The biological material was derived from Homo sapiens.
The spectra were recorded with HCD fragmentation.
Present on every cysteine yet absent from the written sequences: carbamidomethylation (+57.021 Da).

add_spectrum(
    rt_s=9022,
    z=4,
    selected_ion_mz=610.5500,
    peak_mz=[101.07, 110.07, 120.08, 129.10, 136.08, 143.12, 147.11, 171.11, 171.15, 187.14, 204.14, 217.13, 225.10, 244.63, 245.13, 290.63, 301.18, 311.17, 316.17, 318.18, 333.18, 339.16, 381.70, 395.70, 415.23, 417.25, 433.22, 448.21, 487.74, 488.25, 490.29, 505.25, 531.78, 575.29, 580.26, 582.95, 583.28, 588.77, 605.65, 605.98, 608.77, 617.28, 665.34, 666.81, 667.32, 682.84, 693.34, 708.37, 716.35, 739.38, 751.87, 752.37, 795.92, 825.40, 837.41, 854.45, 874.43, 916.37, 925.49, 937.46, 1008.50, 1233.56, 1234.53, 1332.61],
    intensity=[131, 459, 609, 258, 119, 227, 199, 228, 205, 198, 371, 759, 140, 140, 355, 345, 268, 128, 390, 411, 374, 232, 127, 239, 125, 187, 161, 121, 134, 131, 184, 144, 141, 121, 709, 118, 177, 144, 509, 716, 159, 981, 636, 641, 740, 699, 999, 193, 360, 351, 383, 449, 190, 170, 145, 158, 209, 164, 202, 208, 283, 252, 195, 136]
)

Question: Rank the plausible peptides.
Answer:
#1 FREM(+15.99)IPFAVVGSDHEYQVNGK - 0.99

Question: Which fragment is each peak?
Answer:
b5 693.34
y11++ 617.28
internal PF-CO 217.13
y12++ isotope 667.32
b4 580.26
y12++ 666.81
a5 665.34
imm. F 120.08
imm. H 110.07
y14++ isotope 752.37
y3 318.18
internal PFA 316.17
y14++ 751.87
y2 204.14
y13++ 716.35
internal PF 245.13
b4++ 290.63
b8 1008.50
y1-H2O 129.10
y11 1233.56
b6++ 395.70
internal AV 171.11
internal AV-CO 143.12
b7 937.46
y1 147.11
y6 708.37
y4 417.25
y16+++ isotope 583.28
y15++ 825.40
b3 433.22
y11-NH3++ 608.77
y7 837.41
y10++ 588.77
y12 1332.61
y8++ 487.74
imm. Q 101.07
internal PFAV 415.23
imm. Y 136.08
y16+++ 582.95

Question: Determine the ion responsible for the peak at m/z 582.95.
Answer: Peak m/z 582.95 -> y16+++: the last 16 residues (PFAVVGSDHEYQVNGK), charge 3+.